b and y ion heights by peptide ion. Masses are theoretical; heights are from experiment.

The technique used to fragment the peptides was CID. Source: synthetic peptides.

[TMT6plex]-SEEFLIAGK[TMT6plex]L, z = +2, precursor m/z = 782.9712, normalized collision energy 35
717.424, 100 [b9^2] / 617.418, 68 [y4] / 835.440, 64 [b5] / 948.524, 59 [b6] / 730.502, 46 [y5] / 546.381, 44 [y3] / 990.655, 44 [y7] / 575.287, 38 [b3] / 722.356, 38 [b4] / 1019.561, 35 [b7]
843.586, 26 [y6] / 1119.698, 24 [y8] / 446.245, 18 [b2] / 489.360, 15 [y2] / 560.352, 13 [y8^2] / 1248.740, 12 [y9] / 1076.583, 10 [b8] / 317.202, 5 [b1] / 624.874, 2 [y9^2]

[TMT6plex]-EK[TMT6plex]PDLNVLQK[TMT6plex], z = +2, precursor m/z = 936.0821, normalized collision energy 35
1155.693, 100 [y8] / 716.471, 78 [b2] / 943.614, 77 [y6] / 756.979, 71 [y9^2] / 928.550, 67 [b4] / 1495.888, 34 [b9] / 1367.830, 28 [b8] / 617.418, 27 [y3] / 1254.746, 27 [b7] / 376.276, 25 [y1]
504.334, 20 [y2] / 830.530, 18 [y5] / 748.448, 14 [b9^2] / 1512.951, 12 [y9] / 1041.635, 10 [b5] / 578.350, 9 [y8^2] / 684.419, 9 [b8^2] / 1058.641, 9 [y7] / 359.213, 7 [b1] / 627.877, 7 [b7^2]
813.523, 6 [b3] / 529.824, 1 [y7^2]

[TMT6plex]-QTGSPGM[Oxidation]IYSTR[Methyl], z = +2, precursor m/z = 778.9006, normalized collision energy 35
757.404, 100 [b6] / 603.330, 58 [b4] / 358.229, 35 [b1] / 954.471, 35 [y8] / 1199.573, 26 [y11] / 459.276, 22 [b2] / 516.298, 14 [b3] / 1098.525, 14 [y10] / 904.440, 13 [b7] / 1368.667, 13 [b11]
1017.524, 12 [b8] / 1180.587, 9 [b9] / 540.278, 8 [y4] / 700.383, 8 [b5] / 653.362, 7 [y5] / 377.214, 6 [y3] / 1041.503, 6 [y9] / 477.739, 5 [y8^2] / 600.290, 4 [y11^2] / 290.182, 3 [y2]
521.255, 3 [y9^2] / 549.766, 3 [y10^2] / 1267.619, 3 [b10] / 400.702, 2 [y6^2] / 429.213, 2 [y7^2] / 857.419, 2 [y7]

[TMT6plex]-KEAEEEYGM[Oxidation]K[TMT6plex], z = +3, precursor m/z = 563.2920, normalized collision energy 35
554.772, 100 [b7^2] / 580.333, 76 [y3] / 372.202, 41 [y4^2] / 473.240, 40 [b6^2] / 656.800, 38 [b9^2] / 583.282, 36 [b8^2] / 376.276, 35 [y1] / 523.311, 30 [y2] / 743.396, 23 [y4] / 945.473, 19 [b6]
687.387, 11 [b4] / 501.244, 10 [y6^2] / 816.430, 8 [b5] / 408.719, 7 [b5^2] / 436.723, 7 [y5^2] / 487.308, 7 [b2] / 290.670, 6 [y3^2] / 262.159, 3 [y2^2] / 601.284, 3 [y8^2] / 665.805, 3 [y9^2]
872.439, 3 [y5] / 1108.536, 3 [b7] / 344.197, 2 [b4^2] / 279.676, 1 [b3^2] / 558.345, 1 [b3]

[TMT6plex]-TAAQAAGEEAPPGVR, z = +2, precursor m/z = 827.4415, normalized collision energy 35
1129.569, 100 [b10] / 596.352, 97 [y6] / 1058.532, 89 [b9] / 525.314, 74 [y5] / 601.351, 48 [b4] / 672.388, 47 [b5] / 743.425, 46 [b6] / 982.495, 46 [y10] / 1053.532, 46 [y11] / 911.458, 44 [y9]
929.489, 44 [b8] / 725.394, 37 [y7] / 1252.628, 32 [y13] / 1323.674, 32 [b12] / 473.292, 31 [b3] / 1181.591, 26 [y12] / 402.255, 25 [b2] / 331.218, 20 [b1] / 800.446, 13 [b7] / 1479.764, 13 [b14]
428.262, 10 [y4] / 491.751, 9 [y10^2] / 854.437, 7 [y8] / 1226.621, 5 [b11] / 1380.696, 2 [b13] / 274.187, 1 [y2]

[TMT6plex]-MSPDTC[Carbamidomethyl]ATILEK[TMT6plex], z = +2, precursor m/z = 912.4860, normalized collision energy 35
660.322, 100 [b4] / 1164.650, 82 [y8] / 376.276, 46 [y1] / 618.402, 39 [y3] / 1376.729, 39 [y10] / 448.243, 29 [b2] / 505.318, 25 [y2] / 361.211, 21 [b1] / 1448.696, 21 [b11] / 761.370, 18 [b5]
832.534, 18 [y5] / 1063.602, 18 [y7] / 1463.761, 18 [y11] / 731.486, 14 [y4] / 1206.570, 14 [b9] / 1319.654, 14 [b10] / 992.438, 11 [b7] / 1093.486, 11 [b8] / 532.305, 7 [y7^2] / 732.384, 7 [y11^2]
688.868, 4 [y10^2]

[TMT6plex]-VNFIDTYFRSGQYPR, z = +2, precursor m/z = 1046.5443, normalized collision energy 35
818.461, 100 [b5] / 1274.628, 64 [y10] / 637.817, 16 [y10^2] / 590.350, 12 [b3] / 910.962, 12 [b13^2] / 959.488, 11 [b14^2] / 703.434, 9 [b4] / 707.347, 9 [y6] / 443.282, 6 [b2] / 620.315, 4 [y5]
825.407, 4 [y13^2] / 882.429, 4 [y14^2] / 919.509, 4 [b6] / 1082.572, 4 [b7] / 1385.741, 4 [b9] / 329.239, 3 [b1] / 829.430, 3 [b12^2] / 1010.517, 3 [y8] / 1229.640, 3 [b8] / 1389.655, 3 [y11]
1820.917, 3 [b13] / 1917.970, 3 [b14] / 563.294, 2 [y4] / 863.448, 2 [y7] / 1173.580, 2 [y9] / 1657.854, 2 [b12] / 435.235, 1 [y3] / 693.374, 1 [b9^2] / 695.331, 1 [y11^2] / 1472.774, 1 [b10]
1529.795, 1 [b11]

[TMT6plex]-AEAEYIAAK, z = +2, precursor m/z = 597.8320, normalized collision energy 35
565.334, 100 [y5] / 793.393, 57 [b5] / 977.514, 30 [b7] / 906.477, 28 [b6] / 1048.551, 26 [b8] / 630.330, 22 [b4] / 289.187, 9 [y3] / 218.150, 7 [y2] / 402.271, 7 [y4] / 430.250, 5 [b2]
765.414, 5 [y7] / 501.287, 4 [b3] / 301.207, 2 [b1] / 447.732, 2 [y8^2] / 894.457, 2 [y8]

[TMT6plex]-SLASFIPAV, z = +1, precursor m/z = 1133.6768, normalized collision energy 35
848.508, 100 [b6] / 735.424, 65 [b5] / 1016.598, 20 [b8] / 588.355, 15 [b4] / 501.323, 8 [b3] / 430.286, 3 [b2] / 945.561, 2 [b7]